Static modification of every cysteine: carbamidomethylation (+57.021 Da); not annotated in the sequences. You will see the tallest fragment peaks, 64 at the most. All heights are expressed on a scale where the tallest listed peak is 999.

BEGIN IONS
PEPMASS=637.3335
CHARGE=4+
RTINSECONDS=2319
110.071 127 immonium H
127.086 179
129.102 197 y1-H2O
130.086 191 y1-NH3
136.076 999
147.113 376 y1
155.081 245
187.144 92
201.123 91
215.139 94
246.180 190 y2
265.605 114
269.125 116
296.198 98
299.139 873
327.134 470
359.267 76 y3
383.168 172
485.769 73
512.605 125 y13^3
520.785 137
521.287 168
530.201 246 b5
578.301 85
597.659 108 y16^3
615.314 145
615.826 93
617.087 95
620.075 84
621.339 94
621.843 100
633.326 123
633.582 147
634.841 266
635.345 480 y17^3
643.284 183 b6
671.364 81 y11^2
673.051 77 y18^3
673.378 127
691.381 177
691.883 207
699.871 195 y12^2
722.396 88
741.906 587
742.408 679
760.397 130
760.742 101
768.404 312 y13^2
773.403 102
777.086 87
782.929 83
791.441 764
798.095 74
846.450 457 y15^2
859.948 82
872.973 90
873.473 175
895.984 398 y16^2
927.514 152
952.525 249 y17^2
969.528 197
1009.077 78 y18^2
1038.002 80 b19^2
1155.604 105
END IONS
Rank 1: (+42.01)-AGNNMLLVGVHGPRTPCEEILVK - 99%
Modified residues: acetylation on the N-terminus
Calculated mass: 2545.3145 Da
Mass error: -3.8 ppm
Explained intensity: 32%
Source protein: Filamin-A (FLNA, P21333)
Position in protein: 2585-2607
Residues the ladder does not order: A1-M5, G9-V10, P13-E19

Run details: The origin of the sample is Homo sapiens. The proteins underwent trypsin digestion. The experiment used HCD for fragmentation.